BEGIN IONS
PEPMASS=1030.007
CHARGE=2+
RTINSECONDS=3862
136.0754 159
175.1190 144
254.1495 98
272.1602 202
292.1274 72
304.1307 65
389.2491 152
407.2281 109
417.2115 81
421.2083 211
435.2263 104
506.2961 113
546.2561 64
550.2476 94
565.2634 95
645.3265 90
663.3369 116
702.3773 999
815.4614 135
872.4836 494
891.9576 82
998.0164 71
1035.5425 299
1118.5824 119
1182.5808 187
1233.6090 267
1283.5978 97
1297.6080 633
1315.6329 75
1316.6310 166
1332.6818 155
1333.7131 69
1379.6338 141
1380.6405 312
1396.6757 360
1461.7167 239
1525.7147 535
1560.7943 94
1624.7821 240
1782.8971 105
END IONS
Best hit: IGTYVEVDM[Oxidation]YGLPTDTIR (99%)
PTMs: oxidation on M9
Calculated mass: 2057.9980 Da
Matched intensity: 79%
Taxon: Homo sapiens
Neutral mass: 2057.999 Da
What each peak is: 702.3773 -> y6+ | 1297.6080 -> y11+ | 1525.7147 -> y13+ | 872.4836 -> y8+ | 1396.6757 -> y12+ | 1035.5425 -> y9+ | 1233.6090 -> y11-CH4SO+ | 1624.7821 -> y14+ | 1461.7167 -> y13-CH4SO+ | 421.2083 -> internal GTYV | 272.1602 -> b3+ | 1182.5808 -> y10+ | 136.0754 -> imm Y | 1332.6818 -> y12-CH4SO+ | 389.2491 -> y3+ | 175.1190 -> y1+ | 815.4614 -> y7+ | 1118.5824 -> y10-CH4SO+ | 663.3369 -> b6+ | 407.2281 -> a4+ | 435.2263 -> b4+ | 254.1495 -> b3-H2O+ | 1560.7943 -> y14-CH4SO+ | 645.3265 -> b6-H2O+ | 417.2115 -> b4-H2O+

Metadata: This sample is of Homo sapiens origin. Protease for the digest: trypsin. Fragmentation type: HCD.